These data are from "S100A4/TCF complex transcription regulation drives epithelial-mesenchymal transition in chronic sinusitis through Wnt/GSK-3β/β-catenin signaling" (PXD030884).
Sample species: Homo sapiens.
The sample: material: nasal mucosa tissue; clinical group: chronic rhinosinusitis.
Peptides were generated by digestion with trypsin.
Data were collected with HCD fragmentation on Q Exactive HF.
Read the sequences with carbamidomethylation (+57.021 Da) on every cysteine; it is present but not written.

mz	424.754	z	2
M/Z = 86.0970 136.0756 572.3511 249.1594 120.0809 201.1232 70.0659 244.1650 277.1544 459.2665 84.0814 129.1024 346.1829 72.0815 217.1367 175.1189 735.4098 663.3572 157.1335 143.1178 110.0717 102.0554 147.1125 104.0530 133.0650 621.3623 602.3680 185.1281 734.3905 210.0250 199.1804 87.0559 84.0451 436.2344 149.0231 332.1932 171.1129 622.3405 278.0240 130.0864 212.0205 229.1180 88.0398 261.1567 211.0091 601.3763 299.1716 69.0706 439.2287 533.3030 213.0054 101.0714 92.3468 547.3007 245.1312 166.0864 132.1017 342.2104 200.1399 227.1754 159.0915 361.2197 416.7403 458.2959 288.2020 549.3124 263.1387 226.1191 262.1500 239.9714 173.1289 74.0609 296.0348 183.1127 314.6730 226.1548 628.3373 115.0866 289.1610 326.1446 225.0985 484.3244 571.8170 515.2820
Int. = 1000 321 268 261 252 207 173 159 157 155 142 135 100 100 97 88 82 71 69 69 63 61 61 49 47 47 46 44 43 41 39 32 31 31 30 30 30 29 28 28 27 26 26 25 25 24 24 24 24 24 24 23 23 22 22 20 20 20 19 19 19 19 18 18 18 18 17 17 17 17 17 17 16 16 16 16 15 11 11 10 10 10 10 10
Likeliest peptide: IYILGNR
Match confidence: 0.99
Mods: none | Chemical formula: C39H65N11O10 | Bond coverage: 6 of 6 | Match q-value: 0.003 | From protein: Annexin A6 (ANXA6, P08133) | Species: Homo sapiens | Measured neutral mass: 847.493 Da
Ion assignments: 86.0970 [Imm-L/I], 87.0559 [Imm-N], 136.0756 [Imm-Y], 143.1178 [int(LG-CO)], 171.1129 [int(LG)], 175.1189 [y1], 199.1804 [int(IL-CO)], 227.1754 [int(IL)], 249.1594 [a2], 277.1544 [b2], 289.1610 [y2], 346.1829 [y3], 459.2665 [y4], 572.3511 [y5], 735.4098 [y6]